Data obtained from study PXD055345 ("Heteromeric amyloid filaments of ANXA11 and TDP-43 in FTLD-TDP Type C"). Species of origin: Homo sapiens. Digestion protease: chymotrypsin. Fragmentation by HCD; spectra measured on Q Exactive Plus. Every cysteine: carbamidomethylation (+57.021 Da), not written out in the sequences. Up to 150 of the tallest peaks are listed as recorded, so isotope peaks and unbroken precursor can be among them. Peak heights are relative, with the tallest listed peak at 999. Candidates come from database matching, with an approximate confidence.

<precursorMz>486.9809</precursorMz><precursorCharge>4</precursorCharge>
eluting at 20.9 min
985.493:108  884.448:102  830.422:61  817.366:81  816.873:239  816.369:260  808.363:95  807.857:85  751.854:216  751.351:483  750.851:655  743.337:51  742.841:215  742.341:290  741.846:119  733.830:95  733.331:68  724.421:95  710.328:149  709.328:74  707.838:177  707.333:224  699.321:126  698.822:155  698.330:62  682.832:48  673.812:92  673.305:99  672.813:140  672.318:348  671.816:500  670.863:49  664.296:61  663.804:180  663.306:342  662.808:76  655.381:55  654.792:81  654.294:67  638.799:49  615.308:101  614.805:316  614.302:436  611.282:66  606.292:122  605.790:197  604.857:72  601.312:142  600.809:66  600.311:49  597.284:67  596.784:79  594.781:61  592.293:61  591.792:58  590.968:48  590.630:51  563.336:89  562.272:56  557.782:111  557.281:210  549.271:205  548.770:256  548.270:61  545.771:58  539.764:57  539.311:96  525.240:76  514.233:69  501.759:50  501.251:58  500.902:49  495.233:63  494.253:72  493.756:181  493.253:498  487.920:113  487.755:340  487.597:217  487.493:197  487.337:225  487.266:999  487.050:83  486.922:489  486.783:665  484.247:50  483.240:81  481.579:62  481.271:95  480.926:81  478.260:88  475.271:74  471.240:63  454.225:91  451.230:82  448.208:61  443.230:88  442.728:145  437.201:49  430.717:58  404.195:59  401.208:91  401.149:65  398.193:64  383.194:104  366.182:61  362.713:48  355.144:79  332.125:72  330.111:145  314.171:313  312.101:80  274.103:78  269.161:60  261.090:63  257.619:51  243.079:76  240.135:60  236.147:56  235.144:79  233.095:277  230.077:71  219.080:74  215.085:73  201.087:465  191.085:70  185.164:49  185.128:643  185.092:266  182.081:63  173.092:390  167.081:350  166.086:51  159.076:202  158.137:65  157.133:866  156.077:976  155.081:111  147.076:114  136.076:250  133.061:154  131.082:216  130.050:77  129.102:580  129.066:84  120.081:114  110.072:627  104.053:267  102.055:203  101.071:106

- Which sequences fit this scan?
  1. LAEMSADNQTCGKRNIH [firm]

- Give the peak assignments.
  imm Q at 101.071; imm E at 102.055; imm M at 104.053; imm H at 110.072; internal SA-CO at 131.082; y1 at 156.077; a2 at 157.133; a2 13C at 158.137; internal SA at 159.076; internal AE-CO at 173.092; b2 at 185.128; internal MS-CO at 191.085; internal AE at 201.087; internal MS at 219.080; internal DN at 230.077; internal EM-CO at 233.095; internal EM-H2O at 243.079; internal EM at 261.090; y2 at 269.161; internal SAD at 274.103; b3 at 314.171; internal AEM at 332.125; y6^2+ at 362.713; y3-NH3 at 366.182; y7^2+ at 442.728; y7^2+ 13C at 443.230; y11^3+ at 448.208; y8^2+ at 493.253; y8^2+ 13C at 493.756; y8^2+ 13C2 at 494.253; y13^3+ at 500.902; b5-H2O at 514.233; y4 at 539.311; y9-H2O^2+ at 548.270; y9-NH3^2+ at 548.770; y9-NH3^2+ 13C at 549.271; y9^2+ at 557.281; y9^2+ 13C at 557.782; y10-NH3^2+ at 605.790; y10-NH3^2+ 13C at 606.292; y16^3+ at 611.282; y10^2+ at 614.302; y10^2+ 13C at 614.805; y10^2+ 13C2 at 615.308; y11-H2O^2+ at 662.808; y11-NH3^2+ at 663.306; y11-NH3^2+ 13C at 663.804; y11^2+ at 671.816; y11^2+ 13C at 672.318; y12-H2O^2+ at 698.330; y12-NH3^2+ at 698.822; y12-NH3^2+ 13C at 699.321; y12^2+ at 707.333; y12^2+ 13C at 707.838; y6 at 724.421; y13-H2O^2+ at 741.846; y13-NH3^2+ at 742.341; y13-NH3^2+ 13C at 742.841; y13-NH3^2+ 13C2 at 743.337; y13^2+ at 750.851; y13^2+ 13C at 751.351; y13^2+ 13C2 at 751.854; y14-NH3^2+ at 807.857; y14-NH3^2+ 13C at 808.363; y14^2+ at 816.369; y14^2+ 13C at 816.873; y7 at 884.448; y8 at 985.493

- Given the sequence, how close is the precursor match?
  The mass error is +0.2 ppm, as the calculated m/z is 486.9808.

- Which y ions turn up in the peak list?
  y1, y2, y4, y6, y7, y8, y9, y10, y11, y12, y13, y14 and y16.

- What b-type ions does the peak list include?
  b2 and b3.